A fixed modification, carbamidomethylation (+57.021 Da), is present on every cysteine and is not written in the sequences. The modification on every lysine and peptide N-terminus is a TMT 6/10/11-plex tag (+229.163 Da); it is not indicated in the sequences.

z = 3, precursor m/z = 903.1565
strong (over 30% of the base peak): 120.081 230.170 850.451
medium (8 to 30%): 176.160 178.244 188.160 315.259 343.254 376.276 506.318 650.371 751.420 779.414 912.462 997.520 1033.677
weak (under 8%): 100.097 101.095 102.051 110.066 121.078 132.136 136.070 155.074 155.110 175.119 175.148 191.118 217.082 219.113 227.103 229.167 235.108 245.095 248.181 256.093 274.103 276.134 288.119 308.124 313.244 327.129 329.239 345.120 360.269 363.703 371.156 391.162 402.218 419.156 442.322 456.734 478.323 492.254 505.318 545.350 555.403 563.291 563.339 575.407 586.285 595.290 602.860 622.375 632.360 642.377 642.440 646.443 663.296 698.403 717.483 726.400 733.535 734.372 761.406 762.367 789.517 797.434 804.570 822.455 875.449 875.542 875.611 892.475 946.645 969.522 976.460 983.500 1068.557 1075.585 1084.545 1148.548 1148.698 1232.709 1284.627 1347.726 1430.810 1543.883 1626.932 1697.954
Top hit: LYGSEAFATDFQDSAAAKK
Estimated confidence: 99%
Other possibilities: none
PTMs: only the fixed ones; Elemental formula: C114[13C]12H194N25[15N]3O37; Monoisotopic mass: 2706.4473 Da; Precursor mass error: +0.1 ppm; Protein: Alpha-1-antichymotrypsin (SERPINA3, P01011)
Peak annotations: immonium F (120.08); whole tag (230.17); int. GSE-H2O (256.09); int. GSE (274.10); int. SEA (288.12); int. YGS (308.12); a1+ (315.26); b1+ (343.25); y1+ (376.28); int. DFQ (391.16); a2+ (478.32); b2+ (506.32); b3+ (563.34); a4+ (622.38); b4-H2O+ (632.36); b4+ (650.37); y2+ (733.54); a5+ (751.42); b5-H2O+ (761.41); b5+ (779.41); y3+ (804.57); a6+ (822.46); b6+ (850.45); y4+ (875.61); y5+ (946.65); a7+ (969.52); b7+ (997.52); y6+ (1033.68); b8+ (1068.56); y7+ (1148.70); b10+ (1284.63)

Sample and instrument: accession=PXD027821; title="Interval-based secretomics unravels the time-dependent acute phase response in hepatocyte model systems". Sample source (organism): Homo sapiens. The sample: material: secretome (cell culture supernatant). The protease used was trypsin. Spectra from Q Exactive.